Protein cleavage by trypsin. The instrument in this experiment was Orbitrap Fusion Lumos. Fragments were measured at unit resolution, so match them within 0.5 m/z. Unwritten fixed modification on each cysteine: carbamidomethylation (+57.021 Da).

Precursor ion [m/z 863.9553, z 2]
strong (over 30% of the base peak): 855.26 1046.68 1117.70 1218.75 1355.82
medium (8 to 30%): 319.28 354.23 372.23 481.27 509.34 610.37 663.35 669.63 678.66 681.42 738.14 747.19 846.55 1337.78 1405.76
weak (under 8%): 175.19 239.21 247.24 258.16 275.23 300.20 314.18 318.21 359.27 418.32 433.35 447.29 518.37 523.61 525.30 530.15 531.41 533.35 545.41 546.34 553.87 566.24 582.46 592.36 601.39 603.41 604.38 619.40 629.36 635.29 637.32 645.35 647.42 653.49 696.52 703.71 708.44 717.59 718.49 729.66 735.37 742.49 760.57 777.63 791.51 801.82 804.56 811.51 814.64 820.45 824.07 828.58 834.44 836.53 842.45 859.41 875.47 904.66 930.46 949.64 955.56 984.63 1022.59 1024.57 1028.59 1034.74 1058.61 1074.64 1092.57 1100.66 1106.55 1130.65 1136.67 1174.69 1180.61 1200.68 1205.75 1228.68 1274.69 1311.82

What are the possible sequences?
AYHHTAPITNVYAIR (0.99)

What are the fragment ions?
y1 175.19
y3 359.27
y7 836.53
y8 949.64
y9 1046.68
y10 1117.70
y11 1218.75
y12 1355.82
y12^2 678.66
y13^2 747.19
b3 372.23
b4 509.34
b5 610.37
b6 681.42
b10 1106.55
b11 1205.75
y5-17 604.38
y6-17 718.49
y9-18 1028.59
y10-17 1100.66
y11-18 1200.68
y12-18 1337.78
y12-18^2 669.63
y13-18^2 738.14
b3-18 354.23
b5-18 592.36
b6-18 663.35
a4 481.27
parent-18^2 855.26

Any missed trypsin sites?
No, none.

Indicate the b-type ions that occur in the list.
b3, b4, b5, b6, b10 and b11.

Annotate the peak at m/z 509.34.
m/z 509.34 is b4: the first 4 residues (AYHH), charge 1+.

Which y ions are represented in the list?
y1, y3, y7, y8, y9, y10, y11, y12 and y13.